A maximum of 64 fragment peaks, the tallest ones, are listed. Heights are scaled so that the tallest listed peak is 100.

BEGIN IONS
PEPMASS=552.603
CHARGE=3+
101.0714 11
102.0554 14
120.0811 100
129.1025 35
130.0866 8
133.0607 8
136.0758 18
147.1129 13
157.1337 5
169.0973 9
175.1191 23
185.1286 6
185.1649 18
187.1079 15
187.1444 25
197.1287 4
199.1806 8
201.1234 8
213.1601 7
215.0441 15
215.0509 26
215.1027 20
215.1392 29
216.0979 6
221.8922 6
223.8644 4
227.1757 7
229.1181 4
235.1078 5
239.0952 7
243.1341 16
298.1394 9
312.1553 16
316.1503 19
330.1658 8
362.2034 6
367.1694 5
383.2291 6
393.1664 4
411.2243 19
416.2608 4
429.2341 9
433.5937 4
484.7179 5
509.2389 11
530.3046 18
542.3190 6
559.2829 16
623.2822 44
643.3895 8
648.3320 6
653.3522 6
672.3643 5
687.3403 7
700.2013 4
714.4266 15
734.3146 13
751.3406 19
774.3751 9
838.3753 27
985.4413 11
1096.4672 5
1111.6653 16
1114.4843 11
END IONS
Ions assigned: 120.0811 [immonium F]; 623.2822 [y(5)+]; 129.1025 [y(1)-H2O+]; 215.1392 [TI internal]; 838.3753 [y(7)+]; 187.1444 [TI-CO internal]; 215.1027 [b(2)+]; 751.3406 [y(6)+]; 316.1503 [b(3)+]; 411.2243 [b(4)-H2O+]; 559.2829 [y(5)-CH4SO+]; 312.1553 [DTI-H2O internal]; 243.1341 [LE internal]; 187.1079 [a(2)+]; 102.0554 [immonium E]; 147.1129 [y(1)+]; 734.3146 [y(6)-NH3+]; 101.0714 [immonium Q]; 985.4413 [y(8)+]; 509.2389 [y(4)+]; 1114.4843 [y(9)+]; 774.3751 [y(7)-CH4SO+]; 429.2341 [b(4)+]; 298.1394 [b(3)-H2O+]; 130.0866 [y(1)-NH3+]; 199.1806 [IL-CO internal]; 330.1658 [DTI internal]; 687.3403 [y(6)-CH4SO+]; 227.1757 [IL internal]; 542.3190 [b(5)+]; 653.3522 [b(6)-H2O+]; 362.2034 [y(3)+]; 216.0979 [SQ internal]; 1096.4672 [y(9)-H2O+]; 367.1694 [y(6)-H2O++]; 235.1078 [FS internal]; 197.1287 [TI-H2O internal]
Suggested sequence: VDTILEFSQNM[Oxidation]NTK - 0.99
PTMs: oxidation on M11
Monoisotopic mass: 1654.7872 Da
Bond coverage: 11 of 13
Species: Homo sapiens
Measured neutral mass: 1654.787 Da

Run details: Organism of origin: Homo sapiens. The sample: strain: HEK293; material: cell lysate pull-down (bound fraction); extract: nanotrap immunoprecipitation. Digestion protease: trypsin. Tandem mass spectra were obtained on Q Exactive HF. Where isotope peaks gave a fragment's charge, it was converted to its singly charged m/z.